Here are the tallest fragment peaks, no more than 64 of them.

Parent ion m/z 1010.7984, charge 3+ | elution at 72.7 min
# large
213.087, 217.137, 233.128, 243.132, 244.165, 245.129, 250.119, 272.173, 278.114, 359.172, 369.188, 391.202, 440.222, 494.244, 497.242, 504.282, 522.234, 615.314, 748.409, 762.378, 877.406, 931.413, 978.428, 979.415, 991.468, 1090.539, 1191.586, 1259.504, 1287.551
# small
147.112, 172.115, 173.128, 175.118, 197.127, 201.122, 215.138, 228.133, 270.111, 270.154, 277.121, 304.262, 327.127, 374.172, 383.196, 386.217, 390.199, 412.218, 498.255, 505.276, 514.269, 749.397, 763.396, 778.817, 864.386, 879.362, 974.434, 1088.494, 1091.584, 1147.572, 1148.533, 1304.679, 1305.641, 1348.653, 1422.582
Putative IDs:
1) VPFFDQEDPDSYLEEEDNLPFPYPK | 90%
Chemical formula: C141H192N28O47
Calculated mass: 3029.3495 Da
Matched intensity: 25%
Cleavages seen: 9 of 24
Protein match: Uncharacterized protein SPEM2 (SPEM2, Q0P670)
Location: 173-197
Observed mass: 3029.373 Da
Peak annotations: 244.165 [y(2)]; 978.428 [b(8)]; 504.282 [y(4)]; 748.409 [y(6)]; 1090.539 [y(9)]; 1259.504 [b(11)-H2O]; 877.406 [y(14)++]; 390.199 [y(3)-NH3]; 197.127 [b(2)]; 147.112 [y(1)]; 1422.582 [b(12)-H2O]; 1348.653 [y(11)]

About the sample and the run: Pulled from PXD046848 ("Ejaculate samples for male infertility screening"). The origin of the sample is Homo sapiens. The study compares the proteome of whole ejaculate with the proteomes of seminal plasma and spermatozoa separated from the same ejaculate. The aim is to judge whether ejaculate can serve as a simple specimen for protein markers of male fertility. Semen came from three healthy normozoospermic fertile donors; each fraction was measured by label-free shotgun proteomics with technical replicate injections. Conditions of this sample: material: spermatozoa; clinical group: healthy normozoospermic fertile. Enzyme: trypsin. Measured on Q Exactive HF.